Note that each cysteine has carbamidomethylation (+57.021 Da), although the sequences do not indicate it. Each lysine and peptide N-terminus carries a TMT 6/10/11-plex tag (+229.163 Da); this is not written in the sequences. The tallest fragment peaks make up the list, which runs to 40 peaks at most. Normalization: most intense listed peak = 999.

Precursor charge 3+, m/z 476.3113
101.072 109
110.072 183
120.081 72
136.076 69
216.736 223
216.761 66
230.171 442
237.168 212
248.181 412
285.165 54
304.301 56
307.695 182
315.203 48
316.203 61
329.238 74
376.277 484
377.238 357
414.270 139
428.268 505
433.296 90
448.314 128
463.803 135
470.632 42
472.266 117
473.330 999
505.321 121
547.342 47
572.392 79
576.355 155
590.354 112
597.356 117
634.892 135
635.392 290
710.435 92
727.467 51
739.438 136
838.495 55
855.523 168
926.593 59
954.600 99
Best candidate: RVEIQVPK
Assignment confidence: 80%
Next best: TGIVSAPVPK [15%]
The fragments do not clearly separate these candidates.
Precursor neutral mass: 1425.912 Da
Labelled peaks (first sequence): y2 473.330 | b5^2 428.268 | y1 376.277 | tag ion 230.171 | y2^2 237.168 | b3^2 307.695 | b5 855.523 | b3-NH3 597.356 | imm. Q 101.072 | b6 954.600 | b4-NH3 710.435 | y3 572.392 | b5-NH3 838.495 | b4 727.467 | prec-NH3^3 470.632

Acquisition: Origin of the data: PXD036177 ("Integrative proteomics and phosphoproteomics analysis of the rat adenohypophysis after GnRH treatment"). Sample from Rattus norvegicus. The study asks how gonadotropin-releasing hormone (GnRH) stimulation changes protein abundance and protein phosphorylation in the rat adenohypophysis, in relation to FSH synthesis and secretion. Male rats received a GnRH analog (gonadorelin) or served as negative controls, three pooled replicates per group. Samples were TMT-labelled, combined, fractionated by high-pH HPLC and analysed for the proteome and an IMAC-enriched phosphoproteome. Conditions of this sample: material: adenohypophysis; multiplexed conditions: negative control and GnRH (gonadorelin) treated. The peptides result from digestion with trypsin. Peptides were fragmented with HCD and the spectra were recorded on Q Exactive HF.